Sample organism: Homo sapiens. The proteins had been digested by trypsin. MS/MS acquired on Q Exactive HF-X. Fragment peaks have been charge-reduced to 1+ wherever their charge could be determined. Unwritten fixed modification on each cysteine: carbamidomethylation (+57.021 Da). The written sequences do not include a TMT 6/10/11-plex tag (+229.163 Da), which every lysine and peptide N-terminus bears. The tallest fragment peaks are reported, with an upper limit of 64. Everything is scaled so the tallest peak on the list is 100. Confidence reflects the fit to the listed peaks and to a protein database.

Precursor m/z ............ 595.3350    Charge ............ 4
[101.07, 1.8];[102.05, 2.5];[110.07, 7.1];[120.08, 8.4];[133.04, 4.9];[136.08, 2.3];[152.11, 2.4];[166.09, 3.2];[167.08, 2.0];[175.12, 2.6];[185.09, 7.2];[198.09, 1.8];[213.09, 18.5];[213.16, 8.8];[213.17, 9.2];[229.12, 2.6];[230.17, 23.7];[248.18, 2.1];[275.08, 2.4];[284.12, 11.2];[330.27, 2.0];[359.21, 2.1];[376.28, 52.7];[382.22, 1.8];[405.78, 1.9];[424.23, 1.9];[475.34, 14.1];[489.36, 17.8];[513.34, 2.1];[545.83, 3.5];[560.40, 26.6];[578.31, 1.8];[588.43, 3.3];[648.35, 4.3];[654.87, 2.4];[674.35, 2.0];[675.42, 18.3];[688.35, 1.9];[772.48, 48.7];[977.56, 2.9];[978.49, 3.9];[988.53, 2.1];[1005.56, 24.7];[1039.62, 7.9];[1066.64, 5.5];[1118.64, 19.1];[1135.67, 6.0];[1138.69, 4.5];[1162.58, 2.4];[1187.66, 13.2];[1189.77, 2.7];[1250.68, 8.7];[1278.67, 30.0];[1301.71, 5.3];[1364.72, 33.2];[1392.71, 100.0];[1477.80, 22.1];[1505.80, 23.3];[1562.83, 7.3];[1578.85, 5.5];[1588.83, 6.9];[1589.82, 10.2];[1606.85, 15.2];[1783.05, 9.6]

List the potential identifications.
EFTRLEICNLTPDALK, near certain

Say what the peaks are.
b9 at 1392.71 | y1 at 376.28 | y5 at 772.48 | a9 at 1364.72 | b8 at 1278.67 | y3 at 560.40 | b6 at 1005.56 | cleaved tag at 230.17 | b10 at 1505.80 | a10 at 1477.80 | b7 at 1118.64 | internal PD at 213.09 | y4 at 675.42 | y2 at 489.36 | b11 at 1606.85 | internal PDA at 284.12 | b11-NH3 at 1589.82 | a8 at 1250.68 | F immonium at 120.08 | internal PD-CO at 185.09 | b11-H2O at 1588.83 | a11 at 1578.85 | C(cam) immonium at 133.04 | a6 at 977.56 | E immonium at 102.05 | internal CN at 275.08 | b6-NH3 at 988.53 | b1 at 359.21 | b9-NH3++ at 688.35 | b4++ at 382.22

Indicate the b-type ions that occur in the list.
b1, b4, b6, b7, b8, b9, b10 and b11.